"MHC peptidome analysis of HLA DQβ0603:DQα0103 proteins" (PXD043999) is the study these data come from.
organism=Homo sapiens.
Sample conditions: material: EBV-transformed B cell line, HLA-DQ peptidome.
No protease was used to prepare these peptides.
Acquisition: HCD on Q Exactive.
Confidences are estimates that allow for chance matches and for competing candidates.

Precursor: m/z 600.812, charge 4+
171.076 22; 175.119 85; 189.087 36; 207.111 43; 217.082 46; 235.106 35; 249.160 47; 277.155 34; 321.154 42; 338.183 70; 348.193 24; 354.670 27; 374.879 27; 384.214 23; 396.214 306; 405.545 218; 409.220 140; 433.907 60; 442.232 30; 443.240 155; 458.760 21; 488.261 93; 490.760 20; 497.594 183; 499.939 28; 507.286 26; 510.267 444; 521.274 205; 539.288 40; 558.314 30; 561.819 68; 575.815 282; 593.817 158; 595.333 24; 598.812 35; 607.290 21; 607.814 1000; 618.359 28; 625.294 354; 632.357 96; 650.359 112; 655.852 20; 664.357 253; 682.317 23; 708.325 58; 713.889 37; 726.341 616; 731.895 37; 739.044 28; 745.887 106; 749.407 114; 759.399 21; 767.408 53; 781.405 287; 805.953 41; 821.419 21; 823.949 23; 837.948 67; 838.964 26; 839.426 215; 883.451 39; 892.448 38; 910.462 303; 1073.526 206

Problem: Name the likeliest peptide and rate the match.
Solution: GKKRHEM[Oxidation]PPHIYAITDTAYR (high, 99%)

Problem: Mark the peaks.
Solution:
- y1, 175.119
- internal TD-CO, 189.087
- internal YA-CO, 207.111
- internal TD, 217.082
- internal YA, 235.106
- internal IY-CO, 249.160
- internal IY, 277.155
- y2-NH3, 321.154
- y2, 338.183
- internal IYA, 348.193
- y6-H2O++, 354.670
- b10+++, 405.545
- y3, 409.220
- b7++, 442.232
- b11+++, 443.240
- b8++, 490.760
- b12+++, 497.594
- y4, 510.267
- b13+++, 521.274
- b9++, 539.288
- b10-H2O++, 598.812
- y5-H2O, 607.290
- b10++, 607.814
- y5, 625.294
- b11++, 664.357
- y6-H2O, 708.325
- y6, 726.341
- y18+++, 739.044
- b12++, 745.887
- b13++, 781.405
- y7-H2O, 821.419
- b14++, 837.948
- y7, 839.426
- b7, 883.451
- y8-H2O, 892.448
- y8, 910.462
- y9, 1073.526

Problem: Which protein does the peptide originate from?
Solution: Myosin-9 (MYH9, P35579), residues 140 to 159.

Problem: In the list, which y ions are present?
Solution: y1, y2, y3, y4, y5, y6, y7, y8, y9 and y18.

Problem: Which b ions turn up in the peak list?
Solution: b7, b8, b9, b10, b11, b12, b13 and b14.